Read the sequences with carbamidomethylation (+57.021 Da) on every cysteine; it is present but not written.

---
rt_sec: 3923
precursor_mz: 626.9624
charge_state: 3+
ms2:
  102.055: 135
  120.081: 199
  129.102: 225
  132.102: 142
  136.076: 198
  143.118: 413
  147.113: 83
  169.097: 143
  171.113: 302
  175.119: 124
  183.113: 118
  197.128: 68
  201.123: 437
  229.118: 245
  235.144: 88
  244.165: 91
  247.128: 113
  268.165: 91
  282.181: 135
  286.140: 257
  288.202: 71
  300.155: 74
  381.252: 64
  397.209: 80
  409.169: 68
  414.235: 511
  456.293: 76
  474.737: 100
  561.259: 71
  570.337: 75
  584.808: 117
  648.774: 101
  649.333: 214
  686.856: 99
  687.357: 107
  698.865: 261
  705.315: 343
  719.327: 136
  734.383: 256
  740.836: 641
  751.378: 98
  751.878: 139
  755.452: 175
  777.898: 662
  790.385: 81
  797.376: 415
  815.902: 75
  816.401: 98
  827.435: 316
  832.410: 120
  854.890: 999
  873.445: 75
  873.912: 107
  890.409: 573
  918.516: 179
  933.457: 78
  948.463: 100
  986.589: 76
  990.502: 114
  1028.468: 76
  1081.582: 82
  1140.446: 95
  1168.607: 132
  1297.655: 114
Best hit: VADLAIRPCIGCMSCR [firm, 99%]
Modified residues: only the fixed ones; Monoisotopic mass: 1877.8733 Da; Cleavages seen: 8 of 15; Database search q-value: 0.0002; Order not fixed by the main ion series: P8-C15
Interpreted peaks: a2 at 143.12; b2 at 171.11; y1 at 175.12; b3 at 286.14; ADL internal at 300.16; y10²⁺ at 648.77; y11²⁺ at 705.32; y12²⁺ at 740.84; y13²⁺ at 797.38; y14²⁺ at 854.89; y15²⁺ at 890.41; y9 at 1140.45

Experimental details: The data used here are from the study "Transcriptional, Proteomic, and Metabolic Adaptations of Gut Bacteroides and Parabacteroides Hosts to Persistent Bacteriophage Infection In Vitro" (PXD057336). The sample was digested using trypsin. Instrument: Orbitrap Exploris 480; fragmentation: HCD.